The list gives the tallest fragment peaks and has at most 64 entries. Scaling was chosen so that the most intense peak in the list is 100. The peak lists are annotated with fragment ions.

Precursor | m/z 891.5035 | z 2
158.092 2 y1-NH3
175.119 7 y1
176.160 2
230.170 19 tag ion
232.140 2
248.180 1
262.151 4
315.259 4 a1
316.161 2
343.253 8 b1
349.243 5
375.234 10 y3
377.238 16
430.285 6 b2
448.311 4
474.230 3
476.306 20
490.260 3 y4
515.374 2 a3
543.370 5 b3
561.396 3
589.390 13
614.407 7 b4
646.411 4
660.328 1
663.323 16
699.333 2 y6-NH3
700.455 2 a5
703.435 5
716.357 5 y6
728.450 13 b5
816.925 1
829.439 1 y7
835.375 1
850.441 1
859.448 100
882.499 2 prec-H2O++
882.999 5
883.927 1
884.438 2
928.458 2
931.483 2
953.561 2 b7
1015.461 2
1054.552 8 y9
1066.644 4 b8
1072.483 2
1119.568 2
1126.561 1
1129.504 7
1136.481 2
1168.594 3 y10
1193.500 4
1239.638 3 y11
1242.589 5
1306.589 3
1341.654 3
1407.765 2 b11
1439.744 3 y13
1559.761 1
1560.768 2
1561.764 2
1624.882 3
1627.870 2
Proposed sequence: (tmt)-LSLANPQLPEDVTR
Posterior probability: 99%
PTMs: a TMT 6/10/11-plex tag on the N-terminus
Molecular formula: C75[13C]4H133N20[15N]O25
Error: +2.2 ppm
Matched intensity: 33%
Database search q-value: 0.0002
Residues whose order the peaks leave open: P6-Q7, P9-E10, V12-T13
Probable co-eluting peptide: (tmt)-FVIGGPM(ox)GDC(cam)GLTGR, charge 2, m/z 891.45; its peaks: y2 (232.140); b2 (476.306); b3 (589.390); b4 (646.411); y6 (663.323); b5 (703.435); y8 (835.375); b9 (1119.568); y11 (1136.481); y12 (1193.500); y13 (1306.589)

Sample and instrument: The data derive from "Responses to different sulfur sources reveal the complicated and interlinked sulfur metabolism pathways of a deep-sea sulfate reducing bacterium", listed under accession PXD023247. The biological source of the sample is Oceanidesulfovibrio marinus. Sample conditions: run type: fraction series; strain: CS1; material: cells. Digestion: trypsin. Acquired on Q Exactive Plus with HCD.